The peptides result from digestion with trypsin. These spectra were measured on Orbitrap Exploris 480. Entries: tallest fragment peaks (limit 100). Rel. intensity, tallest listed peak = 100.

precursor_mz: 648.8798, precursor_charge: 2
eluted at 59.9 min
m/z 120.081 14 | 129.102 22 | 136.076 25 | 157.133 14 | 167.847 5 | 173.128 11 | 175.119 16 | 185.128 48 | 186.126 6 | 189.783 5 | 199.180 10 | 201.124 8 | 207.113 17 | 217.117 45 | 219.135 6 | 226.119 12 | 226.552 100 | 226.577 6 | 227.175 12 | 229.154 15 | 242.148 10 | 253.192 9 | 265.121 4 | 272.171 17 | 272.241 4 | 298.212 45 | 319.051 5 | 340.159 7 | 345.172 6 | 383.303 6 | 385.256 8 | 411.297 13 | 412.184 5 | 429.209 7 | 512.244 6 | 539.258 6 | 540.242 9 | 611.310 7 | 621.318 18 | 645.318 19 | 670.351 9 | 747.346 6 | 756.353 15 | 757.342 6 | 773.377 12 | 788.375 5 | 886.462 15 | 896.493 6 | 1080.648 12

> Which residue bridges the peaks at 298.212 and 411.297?
The step is 113.085; leucine or isoleucine (L/I) has residue mass 113.084 and matches it.

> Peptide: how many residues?
Residue count: 12.

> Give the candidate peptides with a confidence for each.
IALLLQGKNEPT
Chance of being right: 0.99
Alternative assignments: n/a

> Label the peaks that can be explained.
217.117 (y2), 645.318 (y6), 773.377 (y7), 886.462 (y8), 185.128 (b2), 298.212 (b3), 411.297 (b4), 1080.648 (b10), 756.353 (y7-NH3), 157.133 (a2), 383.303 (a4), 429.209 (internal GKNE)

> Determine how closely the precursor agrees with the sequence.
Calculated m/z: 648.8797; error: +0.1 ppm.